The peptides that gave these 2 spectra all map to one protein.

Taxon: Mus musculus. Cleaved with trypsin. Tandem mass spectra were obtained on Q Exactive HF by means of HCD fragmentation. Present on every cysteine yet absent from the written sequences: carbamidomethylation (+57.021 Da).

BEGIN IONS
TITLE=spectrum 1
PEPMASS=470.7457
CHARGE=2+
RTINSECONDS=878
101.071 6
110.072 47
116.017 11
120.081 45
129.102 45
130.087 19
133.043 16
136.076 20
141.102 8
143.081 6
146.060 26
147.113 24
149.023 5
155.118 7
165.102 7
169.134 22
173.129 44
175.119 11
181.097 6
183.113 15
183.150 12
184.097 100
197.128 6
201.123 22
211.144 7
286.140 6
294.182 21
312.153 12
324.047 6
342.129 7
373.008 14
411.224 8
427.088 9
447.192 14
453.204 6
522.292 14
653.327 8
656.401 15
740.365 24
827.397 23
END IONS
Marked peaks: 147.113 -> y1 +K; 294.182 -> y2 +F; 522.292 -> y3 +K[Succinyl]; 653.327 -> y4 +M; 740.365 -> y5 +S; 827.397 -> y6 +S; 201.123 -> b2 +LS; 129.102 -> y1-18; 130.087 -> y1-17; 183.113 -> b2-18; 173.129 -> a2; 447.192 -> internal SMK[Succinyl]; 120.081 -> Imm-F
First choice: LSSMK[Succinyl]FK
P(correct): 99%

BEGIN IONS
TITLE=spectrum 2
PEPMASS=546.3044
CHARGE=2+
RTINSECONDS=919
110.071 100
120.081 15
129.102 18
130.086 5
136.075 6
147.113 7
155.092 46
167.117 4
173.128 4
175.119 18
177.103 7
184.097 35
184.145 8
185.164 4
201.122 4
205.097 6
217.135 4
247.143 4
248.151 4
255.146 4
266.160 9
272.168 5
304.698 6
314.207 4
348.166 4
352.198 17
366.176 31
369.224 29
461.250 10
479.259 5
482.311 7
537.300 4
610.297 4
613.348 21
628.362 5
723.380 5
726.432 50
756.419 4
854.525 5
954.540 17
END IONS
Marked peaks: 175.119 -> y1 +R; 272.168 -> y2 +P; 369.224 -> y3 +P; 482.311 -> y4 +L; 613.348 -> y5 +M; 726.432 -> y6 +I; 954.540 -> y7 +K[Succinyl]; 366.176 -> b2 +HK[Succinyl]; 479.259 -> b3 +I; 610.297 -> b4 +M; 723.380 -> b5 +L; 255.146 -> y2-17; 352.198 -> y3-17; 348.166 -> b2-18; 461.250 -> b3-18; 537.300 -> parent-18^2+; 110.071 -> Imm-H
First choice: HK[Succinyl]IMLPPR
P(correct): 99%

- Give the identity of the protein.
  V-type proton ATPase catalytic subunit A (Atp6v1a, P50516).

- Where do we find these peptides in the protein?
  HKIMLPPR (164-171), LSSMKFK (581-587).

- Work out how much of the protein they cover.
  15 of 617 amino acid residues (2%).